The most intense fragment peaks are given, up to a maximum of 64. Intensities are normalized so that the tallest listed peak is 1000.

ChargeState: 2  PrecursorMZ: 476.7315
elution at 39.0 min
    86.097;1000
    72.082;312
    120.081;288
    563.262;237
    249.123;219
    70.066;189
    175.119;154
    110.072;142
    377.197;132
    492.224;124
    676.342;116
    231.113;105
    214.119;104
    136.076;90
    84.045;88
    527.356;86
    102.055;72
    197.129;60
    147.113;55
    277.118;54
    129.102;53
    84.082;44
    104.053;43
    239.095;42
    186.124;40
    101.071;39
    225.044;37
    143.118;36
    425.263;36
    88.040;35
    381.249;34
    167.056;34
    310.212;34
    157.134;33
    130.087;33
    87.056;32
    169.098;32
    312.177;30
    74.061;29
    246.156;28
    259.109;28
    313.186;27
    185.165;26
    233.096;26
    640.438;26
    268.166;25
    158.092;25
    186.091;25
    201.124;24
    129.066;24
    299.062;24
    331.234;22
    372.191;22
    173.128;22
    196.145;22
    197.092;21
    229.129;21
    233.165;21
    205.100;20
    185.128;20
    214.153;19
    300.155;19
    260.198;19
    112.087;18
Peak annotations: 175.119 is y1 | 246.156 is y2 | 377.197 is y3 | 492.224 is y4 | 563.262 is y5 | 676.342 is y6 | 277.118 is b2 | 158.092 is y1-NH3 | 229.129 is y2-NH3 | 259.109 is b2-H2O | 372.191 is b3-H2O | 102.055 is a1 | 249.123 is a2 | 157.134 is int LA-CO | 185.128 is int LA | 300.155 is int LAD | 84.045 is imm(E-H2O) | 86.097 is imm(L/I) | 88.040 is imm(D) | 104.053 is imm(M) | 112.087 is imm(R-NH3) | 120.081 is imm(F)
Plausible peptides:
1) EFLADMAR - 0.99
Modifications: none | Calculated monoisotopic mass: 951.4484 Da | Precursor mass error: +0.0 ppm | Cleavages seen: 6 of 7

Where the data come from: The digest was prepared with trypsin. Ions fragmented via HCD.